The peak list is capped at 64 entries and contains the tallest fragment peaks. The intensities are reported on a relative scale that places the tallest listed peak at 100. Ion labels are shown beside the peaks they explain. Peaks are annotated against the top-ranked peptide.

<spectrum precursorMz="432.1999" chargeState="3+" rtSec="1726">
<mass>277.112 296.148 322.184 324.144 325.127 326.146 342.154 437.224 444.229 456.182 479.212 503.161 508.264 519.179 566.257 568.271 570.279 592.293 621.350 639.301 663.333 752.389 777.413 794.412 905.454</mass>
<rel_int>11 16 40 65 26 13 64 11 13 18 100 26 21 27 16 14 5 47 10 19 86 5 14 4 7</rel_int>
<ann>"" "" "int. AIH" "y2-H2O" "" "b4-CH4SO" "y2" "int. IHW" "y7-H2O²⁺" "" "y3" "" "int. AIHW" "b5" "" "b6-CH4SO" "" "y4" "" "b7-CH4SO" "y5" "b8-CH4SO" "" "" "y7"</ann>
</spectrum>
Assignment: M[+15.9949]AGNELAIHWH
Probability: 0.99
Not ruled out: none found
Modified residues: oxidation on M1; Elemental formula: C57H83N17O16S; Calculated monoisotopic mass: 1293.5924 Da; Matched intensity: 78%; From protein: Laccase BP76 (A0A0S3AND7); Location: 130-140; Measured neutral mass: 1293.578 Da; Specificity: one end was not made by the enzyme

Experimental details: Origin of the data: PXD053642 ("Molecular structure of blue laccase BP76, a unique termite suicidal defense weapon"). The sample derives from Neocapritermes taracua. Sample details: material: purified blue laccase BP76 protein; extract: LysC and trypsin digest. Cleavage enzyme: trypsin. Mass spectrometer: timsTOF SCP.